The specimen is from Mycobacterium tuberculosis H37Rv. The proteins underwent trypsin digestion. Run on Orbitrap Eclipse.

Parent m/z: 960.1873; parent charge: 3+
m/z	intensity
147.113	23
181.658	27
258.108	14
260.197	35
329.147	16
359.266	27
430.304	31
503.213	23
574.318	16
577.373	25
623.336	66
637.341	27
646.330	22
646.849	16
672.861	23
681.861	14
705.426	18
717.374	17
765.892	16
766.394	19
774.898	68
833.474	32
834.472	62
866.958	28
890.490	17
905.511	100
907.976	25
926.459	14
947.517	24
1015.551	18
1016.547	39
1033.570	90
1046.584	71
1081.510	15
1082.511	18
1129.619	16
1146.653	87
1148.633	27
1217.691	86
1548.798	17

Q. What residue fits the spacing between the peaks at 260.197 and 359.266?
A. That is a gap of 99.069, so it matches valine (V) (residue mass 99.068).

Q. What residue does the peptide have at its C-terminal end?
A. K, that is, lysine.

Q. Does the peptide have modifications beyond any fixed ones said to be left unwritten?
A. No modifications to list.

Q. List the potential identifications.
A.
  ILMHQPLGGVTGSAADIAIQAEQFAVIK, 99%

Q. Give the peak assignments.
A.
y1	147.113
y2	260.197
y3	359.266
y4	430.304
y5	577.373
y6	705.426
y7	834.472
y8	905.511
y9	1033.570
y10	1146.653
y11	1217.691
b5	623.336
b7	833.474
b8	890.490
b9	947.517
b10	1046.584
b11++	574.318
b14++	681.861
b16	1548.798
b16++	774.898
b18++	866.958
y9-H2O	1015.551
y9-NH3	1016.547
b11-H2O	1129.619
b13-H2O++	637.341
b14-H2O++	672.861
b16-H2O++	765.892
b16-NH3++	766.394
EQ internal	258.108
QAE internal	329.147

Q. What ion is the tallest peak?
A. Identity of m/z 905.511: y8 - the last 8 residues (AEQFAVIK), charge 1+.